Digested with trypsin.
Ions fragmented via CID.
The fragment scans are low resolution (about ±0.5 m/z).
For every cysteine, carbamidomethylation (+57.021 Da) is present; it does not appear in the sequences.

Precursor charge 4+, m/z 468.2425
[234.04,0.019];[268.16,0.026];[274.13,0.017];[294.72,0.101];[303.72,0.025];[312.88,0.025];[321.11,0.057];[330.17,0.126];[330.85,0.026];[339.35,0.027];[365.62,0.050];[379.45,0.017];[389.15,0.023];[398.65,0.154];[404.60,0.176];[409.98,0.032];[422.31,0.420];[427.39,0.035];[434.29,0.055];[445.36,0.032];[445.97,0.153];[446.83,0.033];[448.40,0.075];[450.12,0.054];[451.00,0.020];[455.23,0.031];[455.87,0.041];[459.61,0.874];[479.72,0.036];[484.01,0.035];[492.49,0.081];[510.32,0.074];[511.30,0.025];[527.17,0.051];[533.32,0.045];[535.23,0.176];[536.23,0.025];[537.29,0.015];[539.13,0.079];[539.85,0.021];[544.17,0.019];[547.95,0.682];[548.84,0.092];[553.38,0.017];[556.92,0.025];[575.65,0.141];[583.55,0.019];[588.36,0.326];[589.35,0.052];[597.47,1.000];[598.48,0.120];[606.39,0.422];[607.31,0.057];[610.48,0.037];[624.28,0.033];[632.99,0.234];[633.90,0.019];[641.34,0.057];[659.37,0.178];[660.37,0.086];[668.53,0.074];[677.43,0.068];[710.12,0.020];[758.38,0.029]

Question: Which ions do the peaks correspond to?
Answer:
398.65 b10+++
422.31 b11+++
434.29 y3
445.97 b12+++
510.32 b4
511.30 b4 iso1
535.23 y4
536.23 y4 iso1
547.95 b9++
588.36 b10-H2O++ or y5-H2O
597.47 b10++
606.39 y5
607.31 y5 iso1
632.99 b11++
641.34 b5
659.37 y6-H2O or b12-H2O++
677.43 y6

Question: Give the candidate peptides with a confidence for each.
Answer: KIMHMPDLQVAATCVR (very strong)

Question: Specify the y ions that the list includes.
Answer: y3, y4, y5 and y6.

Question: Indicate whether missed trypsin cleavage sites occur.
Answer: 1 found, after K1.

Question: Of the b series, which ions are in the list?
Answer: b4, b5, b9, b10, b11 and b12.